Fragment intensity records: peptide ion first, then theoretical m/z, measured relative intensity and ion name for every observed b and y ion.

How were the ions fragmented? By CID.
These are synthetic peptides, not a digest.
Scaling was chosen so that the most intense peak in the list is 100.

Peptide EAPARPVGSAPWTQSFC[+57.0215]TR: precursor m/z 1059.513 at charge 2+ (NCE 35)
525.278|5 (b5+)
583.266|2 (y4+)
660.838|2 (b13++)
670.298|4 (y5+)
721.399|2 (b7+)
778.421|2 (b8+)
797.378|3 (y14++)
798.356|4 (y6+)
865.453|3 (b9+)
875.428|4 (y15++)
899.404|3 (y7+)
910.947|2 (y16++)
921.933|1 (b17++)
936.490|10 (b10+)
959.473|10 (y17++)
972.457|2 (b18++)
994.992|100 (y18++)
1033.542|2 (b11+)
1085.483|1 (y8+)
1182.536|14 (y9+)
1219.622|2 (b12+)
1253.573|5 (y10+)
1320.670|2 (b13+)
1340.605|3 (y11+)
1397.627|6 (y12+)
1448.728|3 (b14+)
1535.760|1 (b15+)
1593.748|18 (y14+)
1682.828|2 (b16+)

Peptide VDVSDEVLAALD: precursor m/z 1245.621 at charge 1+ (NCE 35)
645.273|3 (b6+)
730.398|1 (y7+)
744.341|5 (b7+)
857.425|11 (b8+)
928.462|31 (b9+)
999.499|96 (b10+)
1112.583|100 (b11+)

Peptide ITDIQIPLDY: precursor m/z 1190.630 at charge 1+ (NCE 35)
443.250|7 (b4+)
507.245|34 (y4+)
571.309|29 (b5+)
620.329|12 (y5+)
684.393|100 (b6+)
748.388|4 (y6+)
781.445|4 (b7+)
894.529|8 (b8+)
1009.556|13 (b9+)

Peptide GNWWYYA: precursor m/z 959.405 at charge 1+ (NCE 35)
358.151|3 (b3+)
544.230|12 (b4+)
602.261|5 (y4+)
707.294|81 (b5+)
788.340|5 (y5+)
870.357|100 (b6+)